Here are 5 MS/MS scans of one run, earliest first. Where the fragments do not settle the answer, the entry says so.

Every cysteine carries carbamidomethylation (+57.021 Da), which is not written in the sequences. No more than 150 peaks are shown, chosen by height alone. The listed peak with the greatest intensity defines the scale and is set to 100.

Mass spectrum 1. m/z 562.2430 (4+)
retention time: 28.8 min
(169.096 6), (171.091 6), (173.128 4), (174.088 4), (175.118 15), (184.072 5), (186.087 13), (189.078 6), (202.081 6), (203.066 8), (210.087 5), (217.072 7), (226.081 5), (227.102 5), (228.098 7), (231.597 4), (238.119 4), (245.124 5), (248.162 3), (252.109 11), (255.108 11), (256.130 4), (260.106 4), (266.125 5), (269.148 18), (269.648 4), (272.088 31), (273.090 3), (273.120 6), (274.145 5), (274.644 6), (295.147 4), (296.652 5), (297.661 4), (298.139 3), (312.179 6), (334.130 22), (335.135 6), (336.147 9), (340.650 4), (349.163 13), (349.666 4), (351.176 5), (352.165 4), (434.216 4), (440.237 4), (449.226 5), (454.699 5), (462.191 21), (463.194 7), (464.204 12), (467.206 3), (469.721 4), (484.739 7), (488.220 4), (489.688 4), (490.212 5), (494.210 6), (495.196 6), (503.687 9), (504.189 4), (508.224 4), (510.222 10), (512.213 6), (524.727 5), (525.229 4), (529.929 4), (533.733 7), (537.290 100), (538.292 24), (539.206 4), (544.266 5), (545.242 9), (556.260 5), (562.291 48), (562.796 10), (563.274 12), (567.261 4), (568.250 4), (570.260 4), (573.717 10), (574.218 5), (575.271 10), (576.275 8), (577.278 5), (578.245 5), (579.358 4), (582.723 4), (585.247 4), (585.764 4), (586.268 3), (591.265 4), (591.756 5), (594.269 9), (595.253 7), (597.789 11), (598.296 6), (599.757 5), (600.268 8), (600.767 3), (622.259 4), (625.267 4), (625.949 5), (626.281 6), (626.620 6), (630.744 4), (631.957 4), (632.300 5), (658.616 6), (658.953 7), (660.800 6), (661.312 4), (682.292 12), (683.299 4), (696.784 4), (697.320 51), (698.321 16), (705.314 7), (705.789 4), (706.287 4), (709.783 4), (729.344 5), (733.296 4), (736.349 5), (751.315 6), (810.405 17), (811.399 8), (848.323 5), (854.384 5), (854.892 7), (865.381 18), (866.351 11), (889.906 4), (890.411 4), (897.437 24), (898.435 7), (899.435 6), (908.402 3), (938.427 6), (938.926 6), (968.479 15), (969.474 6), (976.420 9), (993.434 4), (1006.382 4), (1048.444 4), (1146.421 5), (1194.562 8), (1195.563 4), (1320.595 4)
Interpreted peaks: 169.096 internal-PA | 175.118 y1 | 184.072 internal-GGS-H2O | 186.087 b3 | 202.081 internal-GGS | 227.102 internal-PE | 238.119 internal-SPA-H2O | 245.124 a4 | 255.108 b4-H2O | 256.130 internal-SPA | 266.125 internal-QH | 269.148 y4²⁺ | 269.648 y4²⁺ isotope | 273.120 b4 | 298.139 internal-PEA | 312.179 y2 | 340.650 y5-NH3²⁺ | 349.163 y5²⁺ | 349.666 y5²⁺ isotope | 352.165 b5-H2O | 440.237 y3 | 449.226 y7²⁺ | 484.739 y8²⁺ | 537.290 y4 | 538.292 y4 isotope | 597.789 y10²⁺ | 598.296 y10²⁺ isotope | 630.744 b13-H2O²⁺ | 632.300 y11-H3PO4²⁺ | 658.616 y17³⁺ | 658.953 y17³⁺ isotope | 697.320 y5 | 698.321 y5 isotope | 729.344 y13-H3PO4²⁺ | 810.405 y6 | 854.384 y15-H3PO4²⁺ | 854.892 y15-H3PO4²⁺ isotope | 889.906 y16-H3PO4²⁺ | 890.411 y16-H3PO4²⁺ isotope | 897.437 y7 | 898.435 y7 isotope | 899.435 y7 2nd isotope | 938.427 y17-H3PO4²⁺ | 938.926 y17-H3PO4²⁺ isotope | 968.479 y8 | 969.474 y8 isotope | 1194.562 y10 | 1195.563 y10 isotope
Ranking:
1) AGGSPASYHGS(ph)PEASLCPQHR | 0.99
Theoretical neutral mass: 2244.9372 Da; Mass error: +2.5 ppm; Share of listed intensity explained: 43%; Order not fixed by the main ion series: A1-G3, P5-S11, P12-E13

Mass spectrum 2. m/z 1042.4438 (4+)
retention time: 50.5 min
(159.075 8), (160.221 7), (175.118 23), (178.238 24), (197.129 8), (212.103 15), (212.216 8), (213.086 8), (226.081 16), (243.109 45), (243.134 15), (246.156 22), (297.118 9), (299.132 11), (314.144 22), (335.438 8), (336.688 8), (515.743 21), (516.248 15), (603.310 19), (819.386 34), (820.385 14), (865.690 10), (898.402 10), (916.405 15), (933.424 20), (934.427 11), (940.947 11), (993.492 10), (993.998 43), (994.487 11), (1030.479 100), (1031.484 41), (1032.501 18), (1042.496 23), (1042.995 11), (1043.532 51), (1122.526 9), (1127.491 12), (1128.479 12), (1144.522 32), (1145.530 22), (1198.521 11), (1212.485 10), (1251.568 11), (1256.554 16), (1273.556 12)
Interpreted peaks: 159.075 internal-SA | 175.118 y1 | 212.103 internal-NP | 226.081 b2-NH3 | 243.109 b2 | 243.134 internal-IE | 246.156 y2 | 297.118 b3-NH3 | 299.132 internal-PNS | 314.144 b3 | 515.743 y9²⁺ | 516.248 y9²⁺ isotope | 603.310 y5 | 819.386 y7 | 820.385 y7 isotope | 916.405 y8-NH3 | 933.424 y8 | 934.427 y8 isotope | 1030.479 y9 | 1031.484 y9 isotope | 1127.491 y10-NH3 | 1144.522 y10 | 1145.530 y10 isotope | 1273.556 y11
Ranking:
1) NQATSAS(ph)SEKDNDDDQSDKGTYTIELENPNSEEVEAR | 0.15
2) NQATSASSEKDNDDDQS(ph)DKGTYTIELENPNSEEVEAR | 0.15
3) NQATSASS(ph)EKDNDDDQSDKGTYTIELENPNSEEVEAR | 0.15
4) NQATS(ph)ASSEKDNDDDQSDKGTYTIELENPNSEEVEAR | 0.15
5) something unlisted | 0.40
These differ only in where the modification sits.

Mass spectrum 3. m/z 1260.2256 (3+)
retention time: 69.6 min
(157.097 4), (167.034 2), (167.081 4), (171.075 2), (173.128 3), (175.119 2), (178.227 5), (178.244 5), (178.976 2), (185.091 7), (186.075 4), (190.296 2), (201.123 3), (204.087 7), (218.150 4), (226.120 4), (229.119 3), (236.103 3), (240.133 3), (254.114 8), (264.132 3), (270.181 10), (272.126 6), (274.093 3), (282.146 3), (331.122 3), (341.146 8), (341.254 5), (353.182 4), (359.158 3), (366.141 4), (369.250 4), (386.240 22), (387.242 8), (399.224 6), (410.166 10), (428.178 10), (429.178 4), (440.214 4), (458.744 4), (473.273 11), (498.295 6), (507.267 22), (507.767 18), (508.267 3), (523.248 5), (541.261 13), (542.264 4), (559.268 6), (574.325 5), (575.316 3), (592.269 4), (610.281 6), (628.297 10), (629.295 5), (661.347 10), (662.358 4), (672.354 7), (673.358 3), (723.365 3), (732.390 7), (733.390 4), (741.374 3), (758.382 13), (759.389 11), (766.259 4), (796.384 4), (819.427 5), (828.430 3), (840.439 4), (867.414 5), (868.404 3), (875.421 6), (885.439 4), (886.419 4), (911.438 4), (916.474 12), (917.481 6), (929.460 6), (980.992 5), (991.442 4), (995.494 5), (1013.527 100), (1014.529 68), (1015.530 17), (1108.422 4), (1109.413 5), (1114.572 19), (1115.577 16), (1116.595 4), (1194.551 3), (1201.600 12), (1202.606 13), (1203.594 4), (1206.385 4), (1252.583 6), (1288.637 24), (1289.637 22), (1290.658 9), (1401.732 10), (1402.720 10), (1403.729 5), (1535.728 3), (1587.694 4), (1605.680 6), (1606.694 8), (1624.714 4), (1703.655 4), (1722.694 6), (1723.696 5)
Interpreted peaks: no ion series assigned
Ranking: no reliable match

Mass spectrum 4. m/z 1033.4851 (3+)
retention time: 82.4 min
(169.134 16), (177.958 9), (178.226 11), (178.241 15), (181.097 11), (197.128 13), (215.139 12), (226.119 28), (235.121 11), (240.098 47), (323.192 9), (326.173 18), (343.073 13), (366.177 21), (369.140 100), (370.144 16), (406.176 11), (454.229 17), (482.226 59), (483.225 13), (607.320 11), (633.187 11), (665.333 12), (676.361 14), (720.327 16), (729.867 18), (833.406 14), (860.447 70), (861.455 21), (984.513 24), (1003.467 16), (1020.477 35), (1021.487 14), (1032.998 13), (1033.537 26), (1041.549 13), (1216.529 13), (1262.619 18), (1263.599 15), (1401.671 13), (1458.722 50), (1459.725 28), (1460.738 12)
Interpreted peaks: 169.134 internal-PV-CO | 197.128 internal-PV | 226.119 internal-PQ | 240.098 b2 | 326.173 internal-VEP | 369.140 b3 | 370.144 b3 isotope | 454.229 a4 | 482.226 b4 | 483.225 b4 isotope | 676.361 y7 | 729.867 y14²⁺ | 860.447 y9 | 861.455 y9 isotope | 1020.477 y10 | 1021.487 y10 isotope | 1458.722 y14 | 1459.725 y14 isotope | 1460.738 y14 2nd isotope
Ranking:
1) (pyro)-QQELVEPAQS(ph)PQELPVEICPSGSQGVTK | 0.90
Theoretical neutral mass: 3097.4315 Da; Mass error: +0.6 ppm; Share of listed intensity explained: 63%; Order not fixed by the main ion series: Q1-Q2, V5-L14, P15-I18, P20-S21, G22-K28

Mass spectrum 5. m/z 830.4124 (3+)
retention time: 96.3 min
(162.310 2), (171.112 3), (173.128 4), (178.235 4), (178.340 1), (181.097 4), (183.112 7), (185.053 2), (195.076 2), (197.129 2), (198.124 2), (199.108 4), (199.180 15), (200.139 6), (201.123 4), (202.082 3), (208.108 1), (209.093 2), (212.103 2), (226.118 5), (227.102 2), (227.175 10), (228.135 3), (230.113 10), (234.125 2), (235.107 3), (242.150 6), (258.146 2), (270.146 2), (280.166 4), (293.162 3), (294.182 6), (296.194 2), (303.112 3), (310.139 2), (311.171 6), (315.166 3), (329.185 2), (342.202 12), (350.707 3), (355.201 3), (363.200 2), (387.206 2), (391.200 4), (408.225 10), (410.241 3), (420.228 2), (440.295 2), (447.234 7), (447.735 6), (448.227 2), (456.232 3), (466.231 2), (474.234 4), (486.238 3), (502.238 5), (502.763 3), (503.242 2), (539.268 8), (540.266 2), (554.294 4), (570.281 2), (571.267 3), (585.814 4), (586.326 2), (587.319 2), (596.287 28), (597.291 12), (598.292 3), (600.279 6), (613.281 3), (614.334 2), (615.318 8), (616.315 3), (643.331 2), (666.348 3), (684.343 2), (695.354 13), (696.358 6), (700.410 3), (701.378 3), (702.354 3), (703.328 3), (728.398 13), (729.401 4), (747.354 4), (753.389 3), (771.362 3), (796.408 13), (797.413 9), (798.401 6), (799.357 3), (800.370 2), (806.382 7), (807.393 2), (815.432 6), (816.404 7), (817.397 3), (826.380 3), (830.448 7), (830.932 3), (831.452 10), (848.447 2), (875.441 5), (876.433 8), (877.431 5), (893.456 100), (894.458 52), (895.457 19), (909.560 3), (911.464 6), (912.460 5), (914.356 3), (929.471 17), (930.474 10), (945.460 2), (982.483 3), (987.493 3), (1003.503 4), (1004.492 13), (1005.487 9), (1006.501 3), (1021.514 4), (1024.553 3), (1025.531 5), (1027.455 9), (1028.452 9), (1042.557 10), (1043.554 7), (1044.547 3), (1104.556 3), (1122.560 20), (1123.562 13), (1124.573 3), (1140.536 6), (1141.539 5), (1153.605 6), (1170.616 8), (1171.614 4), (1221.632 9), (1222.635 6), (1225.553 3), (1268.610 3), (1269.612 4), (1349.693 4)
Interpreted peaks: 171.112 internal-PT-CO | 173.128 internal-LS-CO | 181.097 internal-PT-H2O | 183.112 internal-LS-H2O | 198.124 internal-QP-CO | 199.108 internal-PT | 199.180 a2 | 200.139 internal-NL-CO | 201.123 internal-LS | 202.082 internal-SN | 212.103 internal-TQ-H2O | 226.118 internal-QP | 227.175 b2 | 228.135 internal-NL | 230.113 internal-TQ | 242.150 internal-LQ | 258.146 internal-TVG | 294.182 y2 | 303.112 internal-GMN | 311.171 internal-QVT-H2O | 315.166 internal-LSN | 329.185 internal-QVT | 342.202 b3 | 355.201 internal-PTVG | 391.200 y3-NH3 | 408.225 y3 | 447.234 y8²⁺ | 447.735 y8²⁺ isotope | 486.238 internal-PTVGM | 539.268 y4 | 596.287 y5 | 597.291 y5 isotope | 598.292 y5 2nd isotope | 600.279 internal-PTVGMN | 615.318 b6-H3PO4 | 666.348 y12-H2O²⁺ | 695.354 y6 | 696.358 y6 isotope | 728.398 b7-H3PO4 | 729.401 b7-H3PO4 isotope | 796.408 y7 | 797.413 y7 isotope | 815.432 b8-H3PO4 | 826.380 b7 | 875.441 y8-H2O | 876.433 y8-NH3 | 877.431 y8-NH3 isotope | 893.456 y8 | 894.458 y8 isotope | 895.457 y8 2nd isotope | 929.471 b9-H3PO4 | 930.474 b9-H3PO4 isotope | 1003.503 y9-H2O | 1004.492 y9-NH3 | 1005.487 y9-NH3 isotope | 1021.514 y9 | 1025.531 y19-H3PO4²⁺ | 1027.455 b9 | 1028.452 b9 isotope | 1042.557 b10-H3PO4 | 1043.554 b10-H3PO4 isotope | 1104.556 y10-H2O | 1122.560 y10 | 1123.562 y10 isotope | 1124.573 y10 2nd isotope | 1140.536 b10 | 1141.539 b10 isotope | 1170.616 b11-H3PO4 | 1171.614 b11-H3PO4 isotope | 1221.632 y11 | 1222.635 y11 isotope | 1268.610 b11 | 1269.612 b11 isotope | 1349.693 y12
Ranking:
1) LLDFGS(ph)LSNLQVTQPTVGMNFK | 0.95
Theoretical neutral mass: 2488.2073 Da; Mass error: +3.2 ppm; Share of listed intensity explained: 75%; Order not fixed by the main ion series: F4-L7, S8-N9, F21-K22

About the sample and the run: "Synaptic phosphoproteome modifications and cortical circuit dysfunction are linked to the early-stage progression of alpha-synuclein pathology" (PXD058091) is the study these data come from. The specimen is from Mus musculus. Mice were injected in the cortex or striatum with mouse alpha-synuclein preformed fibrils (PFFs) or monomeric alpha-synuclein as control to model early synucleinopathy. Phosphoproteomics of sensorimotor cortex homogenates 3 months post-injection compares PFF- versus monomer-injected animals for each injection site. Experimental condition: strain: C57; material: sensorimotor cortex homogenate; treatment: monomeric alpha-synuclein (control); time: 3 months post-injection; extract: phosphopeptide enrichment (PolyMAC). The digestion used trypsin. Instrument and fragmentation method: Orbitrap Fusion Lumos, HCD.